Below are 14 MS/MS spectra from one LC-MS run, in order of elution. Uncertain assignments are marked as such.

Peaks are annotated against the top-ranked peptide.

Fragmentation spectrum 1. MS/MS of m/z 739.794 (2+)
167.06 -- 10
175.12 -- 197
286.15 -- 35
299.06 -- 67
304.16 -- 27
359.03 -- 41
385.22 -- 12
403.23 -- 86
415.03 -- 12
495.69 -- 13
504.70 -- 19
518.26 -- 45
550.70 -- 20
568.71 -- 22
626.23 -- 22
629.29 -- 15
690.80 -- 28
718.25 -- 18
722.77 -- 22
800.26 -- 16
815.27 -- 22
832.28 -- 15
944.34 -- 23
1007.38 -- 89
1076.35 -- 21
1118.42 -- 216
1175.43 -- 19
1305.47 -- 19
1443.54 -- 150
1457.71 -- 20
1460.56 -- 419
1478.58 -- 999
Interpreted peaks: nothing assigned
Match: no reliable match
Observed mass: 1477.573 Da

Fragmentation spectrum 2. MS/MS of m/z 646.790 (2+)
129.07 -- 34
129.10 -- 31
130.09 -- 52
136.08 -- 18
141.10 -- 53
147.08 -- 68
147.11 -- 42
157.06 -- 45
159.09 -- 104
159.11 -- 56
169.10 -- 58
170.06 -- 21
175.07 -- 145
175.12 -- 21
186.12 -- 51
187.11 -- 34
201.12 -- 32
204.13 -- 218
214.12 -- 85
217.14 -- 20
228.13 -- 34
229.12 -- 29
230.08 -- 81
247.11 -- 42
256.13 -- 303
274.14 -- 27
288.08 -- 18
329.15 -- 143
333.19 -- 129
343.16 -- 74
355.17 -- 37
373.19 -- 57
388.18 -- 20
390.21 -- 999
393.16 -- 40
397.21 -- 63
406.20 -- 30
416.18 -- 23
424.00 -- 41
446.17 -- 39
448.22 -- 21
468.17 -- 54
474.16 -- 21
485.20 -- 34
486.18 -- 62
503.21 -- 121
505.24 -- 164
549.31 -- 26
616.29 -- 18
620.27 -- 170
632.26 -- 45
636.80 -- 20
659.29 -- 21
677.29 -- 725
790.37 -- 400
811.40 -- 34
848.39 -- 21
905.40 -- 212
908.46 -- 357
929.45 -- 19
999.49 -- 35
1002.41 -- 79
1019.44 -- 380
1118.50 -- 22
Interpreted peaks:
a2 147.08
b2-H2O 157.06
imm W 159.09
b2 175.07
y1-H2O 186.12
y1-NH3 187.11
DI-CO internal 201.12
y1 204.13
VN internal 214.12
DI internal 229.12
ND internal 230.08
b3-H2O 256.13
b3 274.14
GDD internal 288.08
VND internal 329.15
NDI internal 343.16
y2-NH3 373.19
b4 388.18
y2 390.21
SVND internal 416.18
GDDW internal 474.16
b5-H2O 485.20
b5-NH3 486.18
b5 503.21
y3 505.24
b6 616.29
y4 620.27
y5 677.29
y6 790.37
y7 905.40
y8-NH3 1002.41
y8 1019.44
y9 1118.50
Match: SSVNDIGDDWK(cam)
Confidence: moderate
Other contenders: none close
Observed mass: 1291.565 Da

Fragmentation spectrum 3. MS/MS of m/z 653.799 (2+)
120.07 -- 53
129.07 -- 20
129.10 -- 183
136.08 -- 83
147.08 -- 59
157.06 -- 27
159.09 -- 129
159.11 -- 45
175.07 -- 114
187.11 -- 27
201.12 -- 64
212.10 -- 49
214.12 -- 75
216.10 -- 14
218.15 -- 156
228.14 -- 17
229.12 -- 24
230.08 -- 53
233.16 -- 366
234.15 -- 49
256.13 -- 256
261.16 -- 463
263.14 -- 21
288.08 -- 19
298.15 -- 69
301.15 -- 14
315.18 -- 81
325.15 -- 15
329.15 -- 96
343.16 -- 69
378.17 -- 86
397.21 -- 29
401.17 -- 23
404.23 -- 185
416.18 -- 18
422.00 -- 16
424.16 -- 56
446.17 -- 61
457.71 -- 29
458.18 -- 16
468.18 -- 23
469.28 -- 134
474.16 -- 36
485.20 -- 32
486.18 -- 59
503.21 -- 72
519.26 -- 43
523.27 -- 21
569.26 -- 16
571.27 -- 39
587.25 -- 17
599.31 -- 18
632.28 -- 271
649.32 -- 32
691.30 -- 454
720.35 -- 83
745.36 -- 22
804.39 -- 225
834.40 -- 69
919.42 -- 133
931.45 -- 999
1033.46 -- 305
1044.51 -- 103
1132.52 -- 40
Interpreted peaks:
a2 147.08
b2-H2O 157.06
imm W 159.09
b2 175.07
y2-NH3 201.12
y2 218.15
b3-H2O 256.13
GDD internal 288.08
SVN internal 301.15
VND internal 329.15
NDI internal 343.16
DIGD internal 401.17
y3 404.23
SVND internal 416.18
GDDW internal 474.16
b5-H2O 485.20
b5-NH3 486.18
b5 503.21
y4 519.26
y6 691.30
y7 804.39
y8 919.42
y9 1033.46
y10 1132.52
Match: SSVNDIGDDWKA
Confidence: very strong
Other contenders: none close
Monoisotopic mass: 1305.5837 Da | Explained intensity: 41% | Bonds covered: 8 of 11 | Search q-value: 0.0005 | Observed mass: 1305.583 Da

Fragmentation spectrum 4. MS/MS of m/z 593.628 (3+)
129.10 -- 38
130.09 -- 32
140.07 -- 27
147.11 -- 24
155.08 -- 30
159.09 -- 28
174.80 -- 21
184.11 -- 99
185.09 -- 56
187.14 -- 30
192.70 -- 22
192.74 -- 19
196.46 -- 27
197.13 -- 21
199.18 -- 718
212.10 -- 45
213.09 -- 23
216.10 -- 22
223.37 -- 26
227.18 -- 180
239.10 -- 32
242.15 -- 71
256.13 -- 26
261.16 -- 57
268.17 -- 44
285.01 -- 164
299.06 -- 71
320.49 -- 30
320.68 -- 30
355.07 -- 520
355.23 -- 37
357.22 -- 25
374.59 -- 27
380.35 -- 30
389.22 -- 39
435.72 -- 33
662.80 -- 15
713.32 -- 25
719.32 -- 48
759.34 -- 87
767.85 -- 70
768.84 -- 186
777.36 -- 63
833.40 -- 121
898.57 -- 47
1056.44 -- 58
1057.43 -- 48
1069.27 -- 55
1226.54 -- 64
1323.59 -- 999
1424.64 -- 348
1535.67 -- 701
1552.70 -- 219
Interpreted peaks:
y1-NH3 130.09
y1 147.11
PG internal 155.08
imm W 159.09
a2 199.18
b2 227.18
IQ internal 242.15
TPG internal 256.13
y2 261.16
PGL internal 268.17
b3 355.23
y3 389.22
y13-H2O++ 767.85
y14++ 833.40
y8 1056.44
y10 1226.54
y11 1323.59
y12 1424.64
y13-NH3 1535.67
y13 1552.70
Match: IIQTPGLWESENQNK and a sodium ion in place of a proton (+21.982 Da), position not fixed by the fragments
Confidence: strong
Other contenders: none close
Observed mass: 1777.862 Da

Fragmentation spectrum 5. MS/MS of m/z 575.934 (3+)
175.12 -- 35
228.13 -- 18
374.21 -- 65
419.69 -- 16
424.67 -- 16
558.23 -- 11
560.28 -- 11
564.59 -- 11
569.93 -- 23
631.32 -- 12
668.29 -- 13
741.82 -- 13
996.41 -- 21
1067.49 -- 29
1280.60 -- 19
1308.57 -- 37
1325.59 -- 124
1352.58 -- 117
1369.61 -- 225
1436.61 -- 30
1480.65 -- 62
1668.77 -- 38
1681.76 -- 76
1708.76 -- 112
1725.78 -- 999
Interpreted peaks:
y1 175.12
b3 228.13
y3 374.21
y5 560.28
parent-H2O+++ 569.93
y6 631.32
b13 1352.58
y15 1668.77
parent 1725.78
Match: GGLEPINFQTAADQAR + a calcium ion in place of two protons (+37.947 Da) (site open)
Confidence: weak
Other contenders: none close
Observed mass: 1724.780 Da

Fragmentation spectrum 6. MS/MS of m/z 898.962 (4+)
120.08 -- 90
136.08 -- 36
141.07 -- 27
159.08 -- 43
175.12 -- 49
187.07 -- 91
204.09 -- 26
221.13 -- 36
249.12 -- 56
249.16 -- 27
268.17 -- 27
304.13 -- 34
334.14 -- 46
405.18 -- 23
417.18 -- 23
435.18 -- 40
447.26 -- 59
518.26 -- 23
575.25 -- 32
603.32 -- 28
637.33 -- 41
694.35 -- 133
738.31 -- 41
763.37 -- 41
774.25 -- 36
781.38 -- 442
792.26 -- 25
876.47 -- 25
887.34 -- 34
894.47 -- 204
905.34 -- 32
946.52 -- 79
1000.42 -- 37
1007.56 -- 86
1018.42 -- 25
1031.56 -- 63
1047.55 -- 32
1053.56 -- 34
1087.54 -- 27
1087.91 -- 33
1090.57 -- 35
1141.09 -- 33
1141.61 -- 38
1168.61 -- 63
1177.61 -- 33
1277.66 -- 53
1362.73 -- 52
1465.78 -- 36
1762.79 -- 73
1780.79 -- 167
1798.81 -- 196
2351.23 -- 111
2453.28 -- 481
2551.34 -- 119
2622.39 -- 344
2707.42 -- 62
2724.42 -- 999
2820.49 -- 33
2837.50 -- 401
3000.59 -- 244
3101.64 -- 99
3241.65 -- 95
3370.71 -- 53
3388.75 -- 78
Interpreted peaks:
imm Y 136.08
a2 159.08
y1 175.12
b2 187.07
FT-CO internal 221.13
FT internal 249.12
b3 334.14
b4-H2O 417.18
b4 435.18
b6-H2O 575.25
b7-H2O 738.31
parent-H2O++++ 894.47
y26+++ 946.52
y9 1031.56
y29+++ 1053.56
y19++ 1090.57
y20++ 1141.09
y10 1168.61
y25++ 1362.73
y13 1465.78
y22 2453.28
y25-NH3 2707.42
y25 2724.42
y26-NH3 2820.49
y26 2837.50
y27 3000.59
y28 3101.64
y30-H2O 3241.65
y31-H2O 3388.75
Match: GEFTGTYITAVTATSNEIK(me)ESPLHGTQNTINKR
Confidence: very weak
Other contenders: GEFTGTYITAVTATSNE(me)IKESPLHGTQNTINKR (very weak); GEFTGTYITAVTATSNEIKE(me)SPLHGTQNTINKR (very weak)
Too few site-determining ions to place the modification firmly.
Observed mass: 3591.819 Da

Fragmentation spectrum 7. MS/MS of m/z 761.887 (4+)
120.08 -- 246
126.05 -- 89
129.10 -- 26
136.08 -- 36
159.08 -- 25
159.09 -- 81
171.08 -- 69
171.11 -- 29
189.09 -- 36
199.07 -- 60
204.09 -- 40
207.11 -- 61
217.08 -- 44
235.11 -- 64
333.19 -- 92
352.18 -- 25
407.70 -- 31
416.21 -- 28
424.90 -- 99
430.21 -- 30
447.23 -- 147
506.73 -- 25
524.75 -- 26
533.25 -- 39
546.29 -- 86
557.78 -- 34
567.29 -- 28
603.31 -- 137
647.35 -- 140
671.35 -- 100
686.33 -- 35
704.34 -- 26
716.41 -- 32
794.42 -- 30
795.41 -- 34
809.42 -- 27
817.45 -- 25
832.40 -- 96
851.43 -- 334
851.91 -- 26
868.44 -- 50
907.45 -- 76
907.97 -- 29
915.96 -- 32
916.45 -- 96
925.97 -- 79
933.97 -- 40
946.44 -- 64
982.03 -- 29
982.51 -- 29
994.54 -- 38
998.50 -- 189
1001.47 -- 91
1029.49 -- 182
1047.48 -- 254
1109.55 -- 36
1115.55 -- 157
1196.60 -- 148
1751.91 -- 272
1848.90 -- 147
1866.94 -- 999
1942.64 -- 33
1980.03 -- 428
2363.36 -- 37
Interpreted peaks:
imm F 120.08
y1-H2O 129.10
imm W 159.09
a2 189.09
b2-H2O 199.07
b2 217.08
y2 333.19
y3-NH3 430.21
y3 447.23
b10-NH3++ 524.75
b10++ 533.25
y5 647.35
b7-H2O 704.34
y6 794.42
b8-H2O 832.40
y7 851.43
y14-NH3++ 868.44
b16-H2O++ 915.96
b16-NH3++ 916.45
y15++ 933.97
b9-H2O 946.44
y16-NH3++ 982.03
y8 998.50
b10-H2O 1047.48
y10 1196.60
b16 1848.90
y15 1866.94
y16 1980.03
Match: ESPLHGTQNTINK(carb)RTQPTFGFTVNWK
Confidence: weak
Other contenders: none close
Observed mass: 3043.519 Da

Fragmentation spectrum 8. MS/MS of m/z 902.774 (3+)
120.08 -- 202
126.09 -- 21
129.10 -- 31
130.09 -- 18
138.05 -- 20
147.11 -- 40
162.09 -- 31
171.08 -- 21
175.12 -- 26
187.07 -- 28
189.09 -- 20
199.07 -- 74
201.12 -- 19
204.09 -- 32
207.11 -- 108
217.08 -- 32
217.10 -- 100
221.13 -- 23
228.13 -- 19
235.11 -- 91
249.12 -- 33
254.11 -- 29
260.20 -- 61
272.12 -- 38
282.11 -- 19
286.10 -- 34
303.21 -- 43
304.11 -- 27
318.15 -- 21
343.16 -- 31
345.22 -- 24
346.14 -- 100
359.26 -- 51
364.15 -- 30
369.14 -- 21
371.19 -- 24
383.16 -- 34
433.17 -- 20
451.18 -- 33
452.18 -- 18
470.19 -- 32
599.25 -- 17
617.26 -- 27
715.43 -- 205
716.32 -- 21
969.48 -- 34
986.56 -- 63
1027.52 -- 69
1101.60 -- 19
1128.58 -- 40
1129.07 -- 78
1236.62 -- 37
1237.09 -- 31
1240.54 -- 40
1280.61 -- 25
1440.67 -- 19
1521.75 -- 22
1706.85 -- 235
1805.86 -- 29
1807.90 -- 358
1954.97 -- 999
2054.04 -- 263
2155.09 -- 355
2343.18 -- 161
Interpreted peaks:
y1-H2O 129.10
y1-NH3 130.09
y1 147.11
ST-H2O internal 171.08
ST internal 189.09
TV internal 201.12
a2 207.11
b2-H2O 217.10
FT-CO internal 221.13
b2 235.11
FT internal 249.12
y2 260.20
SES-H2O internal 286.10
SES internal 304.11
b3-H2O 346.14
y3 359.26
b3 364.15
b4-H2O 433.17
b4 451.18
y16-NH3++ 969.48
y8 986.56
y17++ 1027.52
y9 1101.60
y19++ 1128.58
y21++ 1236.62
b22++ 1280.61
y14 1706.85
y15 1807.90
y16 1954.97
y17 2054.04
y18 2155.09
y20 2343.18
Match: FSESTTVFTGQC(cam)FIDRNGK(carb)EVLK
Confidence: strong
Other contenders: none close
Monoisotopic mass: 2705.3119 Da | Explained intensity: 73% | Bonds covered: 13 of 22 | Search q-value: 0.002 | Observed mass: 2705.300 Da

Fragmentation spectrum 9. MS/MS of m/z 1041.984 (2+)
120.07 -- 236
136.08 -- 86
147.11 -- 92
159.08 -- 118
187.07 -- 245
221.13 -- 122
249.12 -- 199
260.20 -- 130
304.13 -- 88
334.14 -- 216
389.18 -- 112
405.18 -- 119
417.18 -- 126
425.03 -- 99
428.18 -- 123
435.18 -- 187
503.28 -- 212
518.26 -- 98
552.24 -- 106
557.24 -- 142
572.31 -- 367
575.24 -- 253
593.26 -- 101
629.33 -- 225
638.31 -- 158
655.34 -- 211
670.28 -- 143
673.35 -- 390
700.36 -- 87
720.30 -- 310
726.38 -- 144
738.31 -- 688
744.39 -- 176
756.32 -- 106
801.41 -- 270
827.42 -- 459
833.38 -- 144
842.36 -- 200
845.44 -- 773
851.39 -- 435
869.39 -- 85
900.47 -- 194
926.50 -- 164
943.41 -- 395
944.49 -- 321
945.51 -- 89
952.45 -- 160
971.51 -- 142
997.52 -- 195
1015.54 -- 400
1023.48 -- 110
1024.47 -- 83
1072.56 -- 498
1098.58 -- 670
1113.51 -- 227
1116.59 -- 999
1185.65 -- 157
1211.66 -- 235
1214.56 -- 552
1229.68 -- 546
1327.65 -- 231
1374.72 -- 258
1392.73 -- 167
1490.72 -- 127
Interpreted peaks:
imm Y 136.08
y1 147.11
a2 159.08
b2 187.07
FT-CO internal 221.13
FT internal 249.12
y2 260.20
b3 334.14
b4-H2O 417.18
b4 435.18
y4 503.28
y5-H3PO4 572.31
b6-H2O 575.24
b6 593.26
y5 670.28
y6-H3PO4 673.35
b7-H2O 738.31
y7-H3PO4 744.39
b7 756.32
y7 842.36
y8-H3PO4 845.44
b8-H2O 851.39
b8 869.39
y8 943.41
y9-H3PO4 944.49
b9-H2O 952.45
y10-H3PO4 1015.54
b10-H2O 1023.48
y9-H2O 1024.47
y10 1113.51
y11-H3PO4 1116.59
y11 1214.56
y12-H3PO4 1229.68
y12 1327.65
y13-H3PO4 1392.73
y13 1490.72
Match: GEFTGTYITAVTATS(ph)NEIK
Confidence: very strong
Other contenders: none close
Monoisotopic mass: 2081.9558 Da | Explained intensity: 63% | Bonds covered: 13 of 18 | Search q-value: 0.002 | Observed mass: 2081.953 Da

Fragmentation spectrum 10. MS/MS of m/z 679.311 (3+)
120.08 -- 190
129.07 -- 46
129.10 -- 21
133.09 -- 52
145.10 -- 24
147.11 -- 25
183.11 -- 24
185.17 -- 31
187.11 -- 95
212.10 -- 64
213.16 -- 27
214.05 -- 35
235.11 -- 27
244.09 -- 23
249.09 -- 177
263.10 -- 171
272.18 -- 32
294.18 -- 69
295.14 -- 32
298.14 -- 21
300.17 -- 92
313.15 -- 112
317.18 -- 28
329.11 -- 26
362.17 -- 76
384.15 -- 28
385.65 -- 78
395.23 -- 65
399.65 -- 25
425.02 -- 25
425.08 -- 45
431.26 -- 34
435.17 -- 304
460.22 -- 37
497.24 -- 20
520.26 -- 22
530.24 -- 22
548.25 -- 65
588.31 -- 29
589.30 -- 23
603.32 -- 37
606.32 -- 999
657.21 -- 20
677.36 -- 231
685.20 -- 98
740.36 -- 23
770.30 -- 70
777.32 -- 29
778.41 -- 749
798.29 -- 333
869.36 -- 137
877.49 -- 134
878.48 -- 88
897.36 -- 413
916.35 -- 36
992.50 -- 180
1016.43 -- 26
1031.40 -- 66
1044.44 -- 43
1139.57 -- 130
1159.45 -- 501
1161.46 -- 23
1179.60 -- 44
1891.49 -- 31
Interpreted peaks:
b2 129.07
y1-H2O 129.10
y1 147.11
VL-CO internal 185.17
PN internal 212.10
VL internal 213.16
FD-CO internal 235.11
FD internal 263.10
y2 294.18
PNT-H2O internal 295.14
PNT internal 313.15
VFD internal 362.17
y3 395.23
PNTF internal 460.22
y5-H2O 588.31
y5-NH3 589.30
y5 606.32
a6 657.21
y6 677.36
b6 685.20
a7 770.30
y7 778.41
b7 798.29
a8 869.36
b8 897.36
y9 992.50
y10 1139.57
b10 1159.45
Match: GADC(cam)C(cam)VLVFDVTAPNTFK plus a sodium ion in place of a proton (+21.982 Da), site not determined
Confidence: strong
Other contenders: none close
Observed mass: 2034.911 Da

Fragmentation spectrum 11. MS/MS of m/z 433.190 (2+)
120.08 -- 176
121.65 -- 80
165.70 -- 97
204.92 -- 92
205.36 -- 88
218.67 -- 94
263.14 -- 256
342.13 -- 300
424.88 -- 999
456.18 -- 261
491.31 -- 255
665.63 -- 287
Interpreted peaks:
imm F 120.08
y2 263.14
b3 342.13
b4 456.18
Match: DPENFPF
Confidence: strong
Other contenders: none close
Monoisotopic mass: 864.3654 Da | Explained intensity: 33% | Bonds covered: 3 of 6 | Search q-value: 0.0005 | Observed mass: 864.365 Da

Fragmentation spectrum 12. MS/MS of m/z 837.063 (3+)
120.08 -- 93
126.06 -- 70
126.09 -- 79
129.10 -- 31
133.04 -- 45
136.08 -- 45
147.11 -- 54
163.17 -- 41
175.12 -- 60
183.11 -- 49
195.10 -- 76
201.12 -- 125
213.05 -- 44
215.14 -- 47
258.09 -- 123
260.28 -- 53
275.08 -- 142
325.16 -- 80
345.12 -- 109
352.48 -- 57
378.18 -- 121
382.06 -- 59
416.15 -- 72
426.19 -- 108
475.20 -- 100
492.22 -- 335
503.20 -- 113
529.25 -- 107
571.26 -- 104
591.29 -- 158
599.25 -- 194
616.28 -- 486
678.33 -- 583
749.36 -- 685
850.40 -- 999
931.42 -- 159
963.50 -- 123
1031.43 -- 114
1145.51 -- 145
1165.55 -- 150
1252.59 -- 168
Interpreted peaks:
y1-H2O 129.10
imm C(cam) 133.04
y1 147.11
a2 201.12
IT internal 215.14
PC(cam) internal 258.09
C(cam)N internal 275.08
PC(cam)S internal 345.12
y3 378.18
y4-NH3 475.20
y4 492.22
b4 503.20
PC(cam)SAL internal 529.25
y5 591.29
b5-NH3 599.25
b5 616.28
y6 678.33
y7 749.36
y8 850.40
y9 963.50
b9 1031.43
y11 1165.55
y12 1252.59
Match: N(deam)LC(cam)NIPC(cam)SALLSSDITASVNC(cam)AK
Confidence: moderate
Other contenders: NLC(cam)N(deam)IPC(cam)SALLSSDITASVNC(cam)AK (very weak)
Too few site-determining ions to place the modification firmly.
Observed mass: 2508.167 Da

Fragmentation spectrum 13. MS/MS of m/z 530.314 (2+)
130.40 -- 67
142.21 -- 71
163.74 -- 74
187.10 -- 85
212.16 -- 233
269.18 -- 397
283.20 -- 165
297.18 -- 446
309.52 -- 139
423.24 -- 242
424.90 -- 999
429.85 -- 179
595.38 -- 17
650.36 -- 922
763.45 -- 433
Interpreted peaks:
y6 650.36
y7 763.45
Match: APKIFGGEIK
Confidence: weak
Other contenders: none close
Observed mass: 1058.613 Da

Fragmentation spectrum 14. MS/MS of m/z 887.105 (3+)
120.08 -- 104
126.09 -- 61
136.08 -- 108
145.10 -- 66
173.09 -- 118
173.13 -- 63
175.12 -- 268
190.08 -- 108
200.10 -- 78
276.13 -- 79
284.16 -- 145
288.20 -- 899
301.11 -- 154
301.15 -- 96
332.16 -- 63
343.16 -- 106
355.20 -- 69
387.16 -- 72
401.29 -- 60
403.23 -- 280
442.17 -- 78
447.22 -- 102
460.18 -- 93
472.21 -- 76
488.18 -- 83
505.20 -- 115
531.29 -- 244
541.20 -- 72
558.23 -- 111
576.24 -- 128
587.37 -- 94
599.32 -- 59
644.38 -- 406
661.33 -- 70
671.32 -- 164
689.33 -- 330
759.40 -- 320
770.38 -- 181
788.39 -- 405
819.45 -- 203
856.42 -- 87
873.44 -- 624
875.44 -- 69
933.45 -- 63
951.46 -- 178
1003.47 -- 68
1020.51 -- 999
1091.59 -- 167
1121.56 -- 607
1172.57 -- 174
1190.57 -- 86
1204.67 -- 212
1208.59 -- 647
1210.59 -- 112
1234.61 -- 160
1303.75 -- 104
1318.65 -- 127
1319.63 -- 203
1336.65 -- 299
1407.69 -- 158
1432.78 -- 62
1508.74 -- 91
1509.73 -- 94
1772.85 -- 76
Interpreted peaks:
imm Y 136.08
TA-CO internal 145.10
TA internal 173.09
y1 175.12
AQ internal 200.10
GFA internal 276.13
y2 288.20
b3 301.11
TAQ internal 301.15
NDL internal 343.16
y3 403.23
DLQD internal 472.21
b5-NH3 488.18
b5 505.20
y4 531.29
b6-H2O 558.23
b6 576.24
y5 644.38
a7 661.33
b7-H2O 671.32
b7 689.33
y6 759.40
b8-H2O 770.38
b8 788.39
y7-NH3 856.42
y7 873.44
b9-H2O 933.45
b9 951.46
y8 1020.51
y9 1121.56
y10-H2O 1190.57
y10 1208.59
b12-H2O 1234.61
y11-H2O 1318.65
y11-NH3 1319.63
y11 1336.65
y12 1407.69
y13 1508.74
Match: N(deam)GQGFALVYSITAQSTFNDLQDLR
Confidence: very strong
Other contenders: none close
Monoisotopic mass: 2658.2926 Da | Explained intensity: 78% | Bonds covered: 19 of 23 | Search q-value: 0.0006 | Observed mass: 2658.293 Da

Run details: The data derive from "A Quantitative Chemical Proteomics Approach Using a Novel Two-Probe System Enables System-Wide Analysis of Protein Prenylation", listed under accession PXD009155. The study's record names Homo sapiens and Mus musculus. Cells labelled with YnF/YnGG; lysates clicked to AzRB capture reagent, NeutrAvidin enrichment, on-bead reduction, alkylation and trypsin digestion, stage-tip cleanup; whole proteome by chloroform-methanol precipitation and in-solution digestion; LC-MS/MS on Q Exactive. Digestion: trypsin. The experiment used Q Exactive as its mass spectrometer.